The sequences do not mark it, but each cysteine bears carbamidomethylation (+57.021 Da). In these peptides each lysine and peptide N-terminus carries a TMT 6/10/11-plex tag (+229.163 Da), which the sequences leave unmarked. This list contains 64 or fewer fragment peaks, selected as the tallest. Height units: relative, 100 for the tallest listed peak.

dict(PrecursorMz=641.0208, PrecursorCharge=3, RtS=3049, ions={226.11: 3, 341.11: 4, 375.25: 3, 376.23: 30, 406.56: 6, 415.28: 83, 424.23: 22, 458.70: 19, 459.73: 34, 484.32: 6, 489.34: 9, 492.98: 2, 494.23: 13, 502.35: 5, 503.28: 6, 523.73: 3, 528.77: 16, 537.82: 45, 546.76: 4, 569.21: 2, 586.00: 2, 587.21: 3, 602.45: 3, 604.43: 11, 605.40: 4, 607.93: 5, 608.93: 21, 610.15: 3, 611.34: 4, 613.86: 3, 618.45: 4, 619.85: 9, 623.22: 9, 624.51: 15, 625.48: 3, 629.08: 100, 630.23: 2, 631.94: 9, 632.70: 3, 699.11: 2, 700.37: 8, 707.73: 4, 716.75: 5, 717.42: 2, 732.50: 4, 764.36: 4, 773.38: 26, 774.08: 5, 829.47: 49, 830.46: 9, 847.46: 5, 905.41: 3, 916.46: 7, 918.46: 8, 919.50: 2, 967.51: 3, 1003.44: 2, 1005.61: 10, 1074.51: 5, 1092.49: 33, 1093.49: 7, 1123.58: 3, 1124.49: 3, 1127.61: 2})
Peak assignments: 376.23 -> y1 | 489.34 -> y2 | 604.43 -> y3 | 732.50 -> y4 | 829.47 -> y5 | 415.28 -> y5(2+) | 916.46 -> y6 | 458.70 -> y6(2+) | 1003.44 -> y7 | 502.35 -> y7(2+) | 537.82 -> y8(2+) | 611.34 -> y9(2+) | 587.21 -> b4 | 700.37 -> b5 | 847.46 -> b6 | 424.23 -> b6(2+) | 918.46 -> b7 | 459.73 -> b7(2+) | 1005.61 -> b8 | 503.28 -> b8(2+) | 1092.49 -> b9 | 546.76 -> b9(2+) | 528.77 -> y8-H2O(2+) | 494.23 -> b8-H2O(2+) | 764.36 -> b13-H2O(2+) | 773.38 -> b13(2+) or y13-H2O(2+) | 605.40 -> y3 isotope | 830.46 -> y5 isotope | 919.50 -> b7 isotope | 1093.49 -> b9 isotope
Best candidate: QTGALM(+15.99)ASSPQDIK (secure)
PTMs: oxidation on M6
Theoretical neutral mass: 1920.0392 Da
Error: +0.7 ppm
Protein: DNA nucleotidylexotransferase (DNTT, P04053)
Organism: Homo sapiens
Residues the ladder does not order: Q1-A4

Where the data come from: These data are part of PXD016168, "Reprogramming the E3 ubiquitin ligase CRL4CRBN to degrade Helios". Sample source (organism): Homo sapiens. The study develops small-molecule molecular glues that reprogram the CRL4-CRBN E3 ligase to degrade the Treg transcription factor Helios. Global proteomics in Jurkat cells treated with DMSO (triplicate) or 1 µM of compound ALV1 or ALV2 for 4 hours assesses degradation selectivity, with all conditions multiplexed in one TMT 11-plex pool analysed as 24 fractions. Conditions of this sample: run type: fraction series; strain: Jurkat; material: cells; health: T-cell acute lymphoblastic leukemia cell line; time: 4 hours; tmt channels: vehicle (DMSO) x3, ALV1 1 µM, ALV2 1 µM; fraction: 1. The peptides come from proteins digested with trypsin. Measured on Orbitrap Fusion Lumos (CID). MS2 resolution: low (0.5 m/z tolerance).